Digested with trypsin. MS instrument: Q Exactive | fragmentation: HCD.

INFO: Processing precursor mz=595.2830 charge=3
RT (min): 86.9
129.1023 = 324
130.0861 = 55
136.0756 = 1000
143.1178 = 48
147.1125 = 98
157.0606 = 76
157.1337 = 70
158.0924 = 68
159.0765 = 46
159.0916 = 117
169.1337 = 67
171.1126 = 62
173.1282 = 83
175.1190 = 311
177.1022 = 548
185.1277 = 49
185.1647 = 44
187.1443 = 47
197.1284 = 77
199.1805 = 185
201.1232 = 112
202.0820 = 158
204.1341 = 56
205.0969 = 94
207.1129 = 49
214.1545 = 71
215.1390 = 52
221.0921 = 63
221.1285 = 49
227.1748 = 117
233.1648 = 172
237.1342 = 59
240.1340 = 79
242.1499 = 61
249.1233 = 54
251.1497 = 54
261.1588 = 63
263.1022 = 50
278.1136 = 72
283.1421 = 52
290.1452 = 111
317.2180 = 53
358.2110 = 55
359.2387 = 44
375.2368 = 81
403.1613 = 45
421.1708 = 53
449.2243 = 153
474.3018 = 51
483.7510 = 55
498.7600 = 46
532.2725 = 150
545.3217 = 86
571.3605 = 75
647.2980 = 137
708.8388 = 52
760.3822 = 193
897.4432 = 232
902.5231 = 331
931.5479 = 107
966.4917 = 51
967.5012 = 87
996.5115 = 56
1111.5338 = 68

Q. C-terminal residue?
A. It is arginine (R).

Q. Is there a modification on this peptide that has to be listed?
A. No, there is none to report.

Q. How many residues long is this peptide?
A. The peptide is 15 residues long.

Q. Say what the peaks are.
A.
mz,ion
136.0756,Imm-Y
158.0924,y1-NH3
159.0765,internal GT
175.1190,y1
177.1022,a2
205.0969,b2
221.0921,internal YG
221.1285,internal TF-CO
237.1342,internal VH
249.1233,internal TF
251.1497,internal HL
263.1022,internal FD
290.1452,y2
421.1708,internal GTFD
449.2243,y7 2+
498.7600,y8 2+
532.2725,y4
647.2980,y5
708.8388,y12 2+
760.3822,y6
897.4432,y7
996.5115,y8
1111.5338,y9

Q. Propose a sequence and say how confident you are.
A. GFYGTFDVHLDLEDR
Posterior probability: 99%

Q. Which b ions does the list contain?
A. b2.